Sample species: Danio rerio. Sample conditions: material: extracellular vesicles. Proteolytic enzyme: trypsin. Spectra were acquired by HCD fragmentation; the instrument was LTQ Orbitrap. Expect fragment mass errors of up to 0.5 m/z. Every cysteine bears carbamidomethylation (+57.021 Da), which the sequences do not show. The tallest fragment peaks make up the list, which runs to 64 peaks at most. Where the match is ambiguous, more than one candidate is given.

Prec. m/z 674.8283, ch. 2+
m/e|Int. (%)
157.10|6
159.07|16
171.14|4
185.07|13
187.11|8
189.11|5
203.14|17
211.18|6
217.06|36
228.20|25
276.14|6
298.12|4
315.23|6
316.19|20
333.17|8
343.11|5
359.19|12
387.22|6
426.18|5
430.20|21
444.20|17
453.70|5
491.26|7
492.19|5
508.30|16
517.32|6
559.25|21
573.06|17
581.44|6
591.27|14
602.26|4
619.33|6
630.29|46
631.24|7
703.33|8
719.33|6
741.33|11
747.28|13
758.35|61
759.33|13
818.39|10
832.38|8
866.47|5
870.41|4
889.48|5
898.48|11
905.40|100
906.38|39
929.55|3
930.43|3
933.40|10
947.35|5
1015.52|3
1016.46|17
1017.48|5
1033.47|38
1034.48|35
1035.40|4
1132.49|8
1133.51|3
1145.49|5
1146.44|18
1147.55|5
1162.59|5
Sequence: TDVQFQAEARPS 99%
Elemental formula: C57H89N17O21
Share of listed intensity explained: 68%
Bond coverage: 9 of 11
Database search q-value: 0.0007
Termini: one end was not made by the enzyme
Order not shown by the fragments: T1-D2, P11-S12
Explained peaks: 905.40 = y(8); 758.35 = y(7); 630.29 = y(6); 906.38 = y(8) 13C; 1033.47 = y(9); 217.06 = b(2); 430.20 = y(4); 559.25 = y(5); 316.19 = b(3); 1146.44 = b(10); 1016.46 = y(9)-NH3; 444.20 = b(4); 203.14 = y(2); 508.30 = y(9)-H2O++; 591.27 = b(5); 185.07 = y(2)-H2O; 759.33 = y(7) 13C; 359.19 = y(3); 741.33 = y(7)-NH3; 1132.49 = y(10); 631.24 = y(6) 13C; 719.33 = b(6); 517.32 = y(9)++; 1017.48 = y(9)-NH3 13C; 189.11 = a(2); 426.18 = b(4)-H2O; 1147.55 = b(10) 13C; 298.12 = b(3)-H2O; 1015.52 = y(9)-H2O; 1133.51 = y(10) 13C